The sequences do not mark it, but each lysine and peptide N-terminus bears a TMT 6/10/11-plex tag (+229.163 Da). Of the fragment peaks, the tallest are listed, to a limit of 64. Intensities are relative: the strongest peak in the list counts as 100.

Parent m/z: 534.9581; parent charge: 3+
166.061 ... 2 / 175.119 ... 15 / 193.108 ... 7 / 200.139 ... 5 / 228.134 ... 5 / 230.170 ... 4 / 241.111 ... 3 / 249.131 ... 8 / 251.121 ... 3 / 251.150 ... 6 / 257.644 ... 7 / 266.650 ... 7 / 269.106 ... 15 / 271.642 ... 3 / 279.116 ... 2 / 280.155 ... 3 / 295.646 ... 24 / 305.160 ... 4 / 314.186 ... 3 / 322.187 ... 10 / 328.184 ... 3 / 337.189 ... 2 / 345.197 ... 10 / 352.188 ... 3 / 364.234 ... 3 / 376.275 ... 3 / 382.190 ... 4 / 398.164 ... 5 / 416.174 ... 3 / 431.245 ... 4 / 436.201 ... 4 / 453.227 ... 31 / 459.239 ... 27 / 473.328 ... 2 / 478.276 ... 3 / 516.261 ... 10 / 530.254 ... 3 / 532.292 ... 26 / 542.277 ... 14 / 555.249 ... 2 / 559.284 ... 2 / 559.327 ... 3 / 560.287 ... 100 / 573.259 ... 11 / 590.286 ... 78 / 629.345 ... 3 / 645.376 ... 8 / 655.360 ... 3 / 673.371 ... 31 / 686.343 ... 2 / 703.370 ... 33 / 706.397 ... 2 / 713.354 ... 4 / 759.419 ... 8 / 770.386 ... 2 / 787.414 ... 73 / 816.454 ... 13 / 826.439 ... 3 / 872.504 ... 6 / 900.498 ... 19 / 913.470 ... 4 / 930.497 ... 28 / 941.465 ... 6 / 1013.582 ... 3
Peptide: DNTINLIHMFR
Confidence in the match: 99%
Modified residues: only the fixed ones
Matched intensity: 88%
Residues whose order the peaks leave open: none
Fragment annotation: 560.287 is b3, 590.286 is y4, 787.414 is b5, 703.370 is y5, 673.371 is b4, 453.227 is y3, 930.497 is y7, 459.239 is b2, 532.292 is a3, 295.646 is y4^2, 900.498 is b6, 269.106 is internal HM, 175.119 is y1, 542.277 is b3-18, 816.454 is y6, 573.259 is y4-17, 322.187 is y2, 345.197 is b1, 645.376 is a4, 759.419 is a5, 872.504 is a6, 251.150 is internal IH, 228.134 is internal IN, 200.139 is internal IN-28, 436.201 is y3-17, 305.160 is y2-17, 382.190 is internal IHM, 913.470 is y7-17, 431.245 is a2, 230.170 is tag ion, 251.121 is internal MF-28, 241.111 is internal HM-28, 478.276 is internal NLIH, 1013.582 is b7, 416.174 is internal HMF, 364.234 is internal LIH, 352.188 is y5^2, 655.360 is b4-18, 686.343 is y5-17, 279.116 is internal MF, 770.386 is b5-17

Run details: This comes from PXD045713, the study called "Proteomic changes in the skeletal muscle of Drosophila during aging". Sampled organism(s): Drosophila melanogaster. Conditions of this sample: run type: fraction series; strain: w1118; material: thorax (skeletal muscle), male; mixed conditions: age 1 week and 8 weeks; fraction: 3. Digestion of the proteins employed trypsin. Fragmentation was carried out by HCD, with Orbitrap Fusion as the instrument.